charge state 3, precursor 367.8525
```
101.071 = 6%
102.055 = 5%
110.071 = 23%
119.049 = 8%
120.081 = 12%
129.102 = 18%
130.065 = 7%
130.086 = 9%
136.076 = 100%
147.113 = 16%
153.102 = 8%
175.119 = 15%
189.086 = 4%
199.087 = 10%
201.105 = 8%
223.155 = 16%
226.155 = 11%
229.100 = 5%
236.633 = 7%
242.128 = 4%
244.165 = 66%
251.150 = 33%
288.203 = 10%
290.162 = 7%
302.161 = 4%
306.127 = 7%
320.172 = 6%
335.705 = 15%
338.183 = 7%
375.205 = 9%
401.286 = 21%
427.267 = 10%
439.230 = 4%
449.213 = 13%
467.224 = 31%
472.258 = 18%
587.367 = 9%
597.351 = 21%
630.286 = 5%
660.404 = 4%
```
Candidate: HLSEYPMPK (99%)
Modified residues: none
Chemical formula: C50H76N12O14S
Error: +2.9 ppm
Intensity explained: 69%
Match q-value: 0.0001
Protein match: Cytochrome b (VC_0574, Q9KUE7)
Position in protein: 21-29
Neutral mass: 1100.536 Da
Residues whose order the peaks leave open: H1-L2
Ions assigned: 147.113 [y1], 244.165 [y2], 375.205 [y3], 472.258 [y4], 236.633 [y4^2], 251.150 [b2], 338.183 [b3], 467.224 [b4], 630.286 [b5], 129.102 [y1-H2O], 130.086 [y1-NH3], 226.155 [y2-H2O], 320.172 [b3-H2O], 449.213 [b4-H2O], 223.155 [a2], 439.230 [a4], 201.105 [int. PM-CO], 229.100 [int. PM], 102.055 [Imm-E], 110.071 [Imm-H], 136.076 [Imm-Y]

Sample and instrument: The material is from Vibrio cholerae O1 biovar El Tor str. N16961. Co-immunoprecipitation proteomics to identify proteins binding the small protein VcdP in Vibrio cholerae. Wild-type cells carrying an empty vector control or a SPA-tagged VcdP over-expression plasmid were pulled down with anti-FLAG antibody, in three replicates each. Sample details: material: cell lysate immunoprecipitate; genotype: wild type with empty vector control; treatment: anti-FLAG pull-down; medium: LB; time: mid-log phase. Proteins were cut into peptides with trypsin. Instrument = Q Exactive Plus; fragmentation = HCD.